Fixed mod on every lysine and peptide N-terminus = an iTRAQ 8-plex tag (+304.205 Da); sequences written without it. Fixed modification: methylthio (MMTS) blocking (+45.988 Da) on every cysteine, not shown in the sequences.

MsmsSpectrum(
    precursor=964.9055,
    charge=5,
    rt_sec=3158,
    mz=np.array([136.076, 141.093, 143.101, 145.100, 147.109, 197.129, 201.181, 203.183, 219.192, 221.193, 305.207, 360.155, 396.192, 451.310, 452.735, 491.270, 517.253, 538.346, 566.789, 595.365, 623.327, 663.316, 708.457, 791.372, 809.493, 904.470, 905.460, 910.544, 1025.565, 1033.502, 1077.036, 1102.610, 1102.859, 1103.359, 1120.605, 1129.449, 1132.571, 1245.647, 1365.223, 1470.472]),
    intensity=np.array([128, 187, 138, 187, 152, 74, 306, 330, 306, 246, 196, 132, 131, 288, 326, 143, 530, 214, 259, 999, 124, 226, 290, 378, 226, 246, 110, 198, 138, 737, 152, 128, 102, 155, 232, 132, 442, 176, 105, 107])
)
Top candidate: GEGDQLEVLSTSSSLKPVSFPNFYVDNYDLTTLGSK (prob. 90%)
Modified residues: only the fixed ones
Formula: C195[13C]21H339N50[15N]3O70
Calculated mass: 4819.5212 Da
Mass error: -6.2 ppm
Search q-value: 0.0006
Source protein: ADP-ribose pyrophosphatase, mitochondrial (NUDT9, A0A0V1ID06)
Protein's organism: Trichinella pseudospiralis
Observed mass: 4819.491 Da
Residues the ladder does not order: G1-E2, G3-D4, S10-K16, P17-L30
Peak annotations: y3 595.365 | b7 1033.502 | b8 1132.571 | b5 791.372 | y4 708.457 | y1 451.310 | b6 904.470 | b16^2 1120.605 | b4 663.316 | y5 809.493 | y2 538.346 | y6 910.544 | cleaved tag 305.207 | b9 1245.647 | b2 491.270 | immonium Y 136.076 | internal-PV 197.129

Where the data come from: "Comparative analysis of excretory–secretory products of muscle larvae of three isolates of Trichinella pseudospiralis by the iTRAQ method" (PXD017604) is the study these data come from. The specimen is from Trichinella pseudospiralis. Excretory-secretory products of muscle larvae from three geographic isolates of Trichinella pseudospiralis (Russia, USA, Australia) were compared by iTRAQ-based quantitative proteomics. Each isolate was labelled with two iTRAQ channels, and all six were pooled, so every run holds all isolates. Experimental condition: material: excretory-secretory products of muscle larvae; time: muscle larva stage; isolates mixed: USA, Australia, Russia (2 channels each). Digested with trypsin. The measurements were made on Q Exactive.